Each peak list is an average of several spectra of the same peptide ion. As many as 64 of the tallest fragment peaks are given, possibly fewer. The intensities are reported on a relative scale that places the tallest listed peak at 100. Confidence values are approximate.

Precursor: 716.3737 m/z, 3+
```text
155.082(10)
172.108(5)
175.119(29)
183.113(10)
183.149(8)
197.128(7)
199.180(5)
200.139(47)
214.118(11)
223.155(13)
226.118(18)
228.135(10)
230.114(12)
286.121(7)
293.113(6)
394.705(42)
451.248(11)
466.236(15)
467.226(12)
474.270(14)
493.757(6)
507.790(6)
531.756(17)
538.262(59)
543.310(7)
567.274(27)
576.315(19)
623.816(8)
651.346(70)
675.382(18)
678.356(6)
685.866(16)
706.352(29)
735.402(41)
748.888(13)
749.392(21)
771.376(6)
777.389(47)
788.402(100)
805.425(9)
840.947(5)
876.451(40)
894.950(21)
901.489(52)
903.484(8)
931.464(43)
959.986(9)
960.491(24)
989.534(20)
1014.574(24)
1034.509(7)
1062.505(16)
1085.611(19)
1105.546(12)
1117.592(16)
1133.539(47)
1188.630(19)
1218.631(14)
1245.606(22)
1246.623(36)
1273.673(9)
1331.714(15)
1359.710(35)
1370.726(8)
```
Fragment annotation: 175.119 (y1 +R), 467.226 (y3 +YE), 538.262 (y4 +A), 651.346 (y5 +I), 788.402 (y6 +H), 394.705 (y6++), 901.489 (y7 +L), 451.248 (y7++), 1014.574 (y8 +L), 507.790 (y8++), 1085.611 (y9 +A), 543.310 (y9++), 1273.673 (y11 +GM), 1370.726 (y12 +P), 685.866 (y12++), 706.352 (b6), 777.389 (b7 +A), 931.464 (b9 +PG), 466.236 (b9++), 1062.505 (b10 +M), 531.756 (b10++), 1133.539 (b11 +A), 567.274 (b11++), 1246.623 (b12 +L), 623.816 (b12++), 1359.710 (b13 +L), 748.888 (b14++ +H), 805.425 (b15++ +I), 840.947 (b16++ +A), 771.376 (y6-NH3), 678.356 (a6), 749.392 (a7), 1034.509 (a10), 1105.546 (a11), 1218.631 (a12), 1331.714 (a13), 155.082 (int PG), 226.118 (int APG), 286.121 (int PGM), 293.113 (int YE)
Best hit: SRGIYEAPGMALLHIAYER
Match probability: 0.99
Mods: none
Formula: C96H151N27O27S
Matched intensity: 70%
Residues the ladder does not order: S1-E6, Y17-E18

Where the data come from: Sample source (organism): Escherichia coli. Dissociation method: HCD.